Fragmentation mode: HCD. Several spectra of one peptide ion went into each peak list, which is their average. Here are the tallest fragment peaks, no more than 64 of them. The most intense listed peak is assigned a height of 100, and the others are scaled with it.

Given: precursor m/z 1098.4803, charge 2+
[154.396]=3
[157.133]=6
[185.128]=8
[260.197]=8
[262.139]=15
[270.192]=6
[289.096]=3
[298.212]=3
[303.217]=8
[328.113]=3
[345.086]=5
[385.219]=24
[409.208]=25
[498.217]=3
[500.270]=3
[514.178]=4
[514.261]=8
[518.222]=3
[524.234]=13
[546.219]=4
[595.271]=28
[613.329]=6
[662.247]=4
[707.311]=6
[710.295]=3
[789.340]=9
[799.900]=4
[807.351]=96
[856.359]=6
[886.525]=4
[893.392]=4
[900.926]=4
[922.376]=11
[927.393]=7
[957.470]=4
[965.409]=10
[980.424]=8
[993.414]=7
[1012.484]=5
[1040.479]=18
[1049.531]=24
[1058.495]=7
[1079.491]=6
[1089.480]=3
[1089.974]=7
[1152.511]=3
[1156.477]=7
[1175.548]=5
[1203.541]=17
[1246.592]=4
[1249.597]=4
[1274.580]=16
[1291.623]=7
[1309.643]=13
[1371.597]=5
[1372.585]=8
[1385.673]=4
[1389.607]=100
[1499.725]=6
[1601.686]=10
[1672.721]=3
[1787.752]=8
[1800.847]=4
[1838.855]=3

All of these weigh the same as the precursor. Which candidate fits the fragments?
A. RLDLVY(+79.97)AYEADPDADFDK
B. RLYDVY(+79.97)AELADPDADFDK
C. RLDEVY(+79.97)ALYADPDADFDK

RLDEVY(+79.97)ALYADPDADFDK, choice C. The number of matched b and y ions is 16 for A, 15 for B and 22 for C.

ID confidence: 99%
Fragment matches: 157.13 -> int AL-CO; 185.13 -> int AL; 262.14 -> y2+; 270.19 -> b2+; 328.11 -> int DPD; 385.22 -> b3+; 409.21 -> y3+; 514.26 -> b4+; 524.23 -> y4+; 546.22 -> int PDADF; 595.27 -> y5+; 613.33 -> b5+; 710.30 -> y6+; 789.34 -> y7-H2O+; 807.35 -> y7+; 856.36 -> b6+; 922.38 -> y8+; 927.39 -> b7+; 993.41 -> y9+; 1012.48 -> a8+; 1040.48 -> b8+; 1089.48 -> p-H2O++; 1089.97 -> p-NH3++; 1156.48 -> y10+; 1175.55 -> a9+; 1203.54 -> b9+; 1246.59 -> a10+; 1274.58 -> b10+; 1371.60 -> b11-H2O+; 1372.59 -> b11-NH3+; 1389.61 -> b11+; 1601.69 -> b13+; 1672.72 -> b14+; 1787.75 -> b15+